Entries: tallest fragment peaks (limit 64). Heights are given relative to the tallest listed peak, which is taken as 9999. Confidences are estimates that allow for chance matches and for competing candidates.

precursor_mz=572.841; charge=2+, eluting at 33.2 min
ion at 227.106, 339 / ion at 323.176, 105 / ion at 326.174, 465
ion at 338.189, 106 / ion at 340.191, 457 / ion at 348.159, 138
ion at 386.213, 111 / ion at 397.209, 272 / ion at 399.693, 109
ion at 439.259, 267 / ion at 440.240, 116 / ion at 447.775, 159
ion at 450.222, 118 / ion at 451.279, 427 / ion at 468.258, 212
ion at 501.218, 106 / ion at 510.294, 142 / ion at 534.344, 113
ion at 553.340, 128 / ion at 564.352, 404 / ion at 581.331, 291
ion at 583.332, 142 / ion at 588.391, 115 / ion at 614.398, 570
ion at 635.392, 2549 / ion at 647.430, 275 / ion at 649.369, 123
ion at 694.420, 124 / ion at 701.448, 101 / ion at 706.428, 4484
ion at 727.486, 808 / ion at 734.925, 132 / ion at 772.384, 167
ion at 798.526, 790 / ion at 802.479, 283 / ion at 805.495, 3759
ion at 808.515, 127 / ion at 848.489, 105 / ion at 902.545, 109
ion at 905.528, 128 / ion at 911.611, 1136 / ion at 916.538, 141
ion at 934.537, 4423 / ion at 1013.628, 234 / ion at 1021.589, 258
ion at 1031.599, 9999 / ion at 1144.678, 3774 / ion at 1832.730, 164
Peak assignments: 227.106 internal PE, 326.174 internal PEV, 338.189 y2, 340.191 b3, 397.209 internal PEVA, 439.259 b4, 510.294 b5, 553.340 a6, 564.352 y4, 581.331 b6, 635.392 y5, 694.420 b7, 706.428 y6, 805.495 y7, 916.538 y8-H2O, 934.537 y8, 1031.599 y9, 1144.678 precursor
Likeliest peptide: LPEVAALIYR [almost certain]
Formula: C54H89N13O14
Theoretical neutral mass: 1143.6652 Da
Precursor neutral mass: 1143.667 Da
Order not shown by the fragments: Y9-R10

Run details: Sample from Phytophthora nicotianae. Recorded for this sample: material: zoospore flagella membrane fraction; time: zoospore stage; medium: V8 liquid medium, then 2% water agar for 7 days, zoospores released in water; extract: membrane-enriched (Mem-PER), SDS-PAGE gel band in-gel tryptic digest. Peptides were generated by digestion with trypsin. Instrument used: timsTOF Pro.